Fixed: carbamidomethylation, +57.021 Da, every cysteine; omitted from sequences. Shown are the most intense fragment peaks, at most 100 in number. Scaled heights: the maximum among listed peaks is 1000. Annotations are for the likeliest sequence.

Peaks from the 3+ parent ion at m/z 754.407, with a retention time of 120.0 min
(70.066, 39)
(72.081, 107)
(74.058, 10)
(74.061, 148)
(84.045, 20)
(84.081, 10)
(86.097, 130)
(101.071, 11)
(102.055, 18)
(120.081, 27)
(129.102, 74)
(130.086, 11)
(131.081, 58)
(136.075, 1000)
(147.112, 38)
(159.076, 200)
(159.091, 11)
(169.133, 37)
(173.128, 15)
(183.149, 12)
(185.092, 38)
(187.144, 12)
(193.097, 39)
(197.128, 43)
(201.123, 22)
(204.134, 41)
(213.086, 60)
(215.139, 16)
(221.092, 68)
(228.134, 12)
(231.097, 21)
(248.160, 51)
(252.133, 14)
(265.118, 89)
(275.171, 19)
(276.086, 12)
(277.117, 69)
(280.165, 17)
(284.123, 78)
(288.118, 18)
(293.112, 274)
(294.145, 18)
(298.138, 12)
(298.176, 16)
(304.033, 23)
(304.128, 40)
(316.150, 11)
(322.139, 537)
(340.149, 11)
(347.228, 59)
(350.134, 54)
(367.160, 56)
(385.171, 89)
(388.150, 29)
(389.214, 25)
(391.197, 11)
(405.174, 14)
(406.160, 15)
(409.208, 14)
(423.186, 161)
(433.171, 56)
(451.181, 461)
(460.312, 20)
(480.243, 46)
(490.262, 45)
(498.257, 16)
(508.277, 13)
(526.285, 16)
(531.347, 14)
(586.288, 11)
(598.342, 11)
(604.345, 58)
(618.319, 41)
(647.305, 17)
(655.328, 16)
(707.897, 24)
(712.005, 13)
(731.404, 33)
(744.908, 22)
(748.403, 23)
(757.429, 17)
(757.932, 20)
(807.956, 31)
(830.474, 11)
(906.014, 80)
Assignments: 147.112 (y1); 74.061 (y1^2); 204.134 (y2); 275.171 (y3); 389.214 (y4); 490.262 (y5); 618.319 (y6); 731.404 (y7); 830.474 (y8); 707.897 (y13^2); 757.429 (y14^2); 807.956 (y15^2); 906.014 (y17^2); 159.076 (b2); 322.139 (b3); 451.181 (b4); 647.305 (b6); 129.102 (y1-18); 130.086 (y1-17); 304.128 (b3-18); 433.171 (b4-18); 131.081 (a2); 294.145 (a3); 423.186 (a4); 748.403 (precursor-18^3); 169.133 (int. PV-28); 173.128 (int. VT-28); 193.097 (int. GY-28); 197.128 (int. PV); 201.123 (int. VT); 221.092 (int. GY); 265.118 (int. YE-28); 280.165 (int. PVT-18); 293.112 (int. YE); 298.176 (int. PVT); 350.134 (int. GYE); 526.285 (int. PVTVE); 655.328 (int. PVTVEE); 70.066 (immonium P); 72.081 (immonium V); 84.045 (immonium E-18); 84.081 (immonium K-17); 86.097 (immonium L/I); 101.071 (immonium Q); 102.055 (immonium E); 136.075 (immonium Y); 757.932 (y14^2 M+1)
Suggested sequence: TGYEPVTVEEVVKVLQTNAGK
Match confidence: very high, 99%
PTMs: none; Formula: C100H165N25O34; Matched intensity: 81%; Cleavages seen: 14 of 20; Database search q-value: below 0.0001; Protein match: S-methyl-5'-thioadenosine phosphorylase (CNAG_00165, J9VDD8); Location: 254-274; Taxon: Cryptococcus neoformans; Measured neutral mass: 2260.199 Da; Order not fixed by the main ion series: T1-G2, P5-V6, E9-K13
Likely co-fragmented peptide: DPATLSNYLAIVTK (2+), giving 213.086 (b2); 248.160 (y2); 284.123 (b3); 347.228 (y3); 385.171 (b4); 460.312 (y4); 498.257 (b5); 531.347 (y5)

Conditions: Organism of origin: Cryptococcus neoformans VNI. Conditions of this sample: strain: clinical isolate 2807 (VNI); material: cytoplasmic protein extract of yeast cells; medium: minimal medium. Digestion was done with trypsin. MS instrument: Q Exactive HF.